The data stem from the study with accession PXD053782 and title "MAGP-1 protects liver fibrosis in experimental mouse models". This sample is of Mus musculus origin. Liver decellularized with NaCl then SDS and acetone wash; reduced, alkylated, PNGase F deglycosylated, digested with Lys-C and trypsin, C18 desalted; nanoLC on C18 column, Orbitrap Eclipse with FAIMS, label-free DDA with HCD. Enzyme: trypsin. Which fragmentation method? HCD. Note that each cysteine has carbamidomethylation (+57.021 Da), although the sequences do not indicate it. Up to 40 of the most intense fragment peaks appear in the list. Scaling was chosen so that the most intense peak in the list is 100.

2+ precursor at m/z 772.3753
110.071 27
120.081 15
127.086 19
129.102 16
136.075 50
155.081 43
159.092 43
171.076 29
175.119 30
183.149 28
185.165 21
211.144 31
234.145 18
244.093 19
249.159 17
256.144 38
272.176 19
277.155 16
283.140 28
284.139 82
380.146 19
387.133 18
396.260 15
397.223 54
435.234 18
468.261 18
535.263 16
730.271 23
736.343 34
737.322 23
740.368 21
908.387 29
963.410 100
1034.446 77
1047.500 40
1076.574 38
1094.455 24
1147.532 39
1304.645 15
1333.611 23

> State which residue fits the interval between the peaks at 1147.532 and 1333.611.
The residue mass of tryptophan (W) is 186.079, which matches the gap of 186.079.

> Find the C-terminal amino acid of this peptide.
Lysine (K).

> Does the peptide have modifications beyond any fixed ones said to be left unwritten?
None to report.

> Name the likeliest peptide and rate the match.
IPWIAPECVEDSK
Assignment confidence: 99%
Other contenders: -

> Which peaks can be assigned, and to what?
234.15,y2 +SK
963.41,y8
1034.45,y9 +A
1147.53,y10 +I
1333.61,y11 +W
211.14,b2 +IP
397.22,b3 +W
129.10,y1-18
183.15,a2
387.13,int PEC
468.26,int PWIA
730.27,int PECVED
159.09,Imm-W

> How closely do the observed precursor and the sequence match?
Computed m/z 772.3767, giving -1.8 ppm error.

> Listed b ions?
b2 and b3.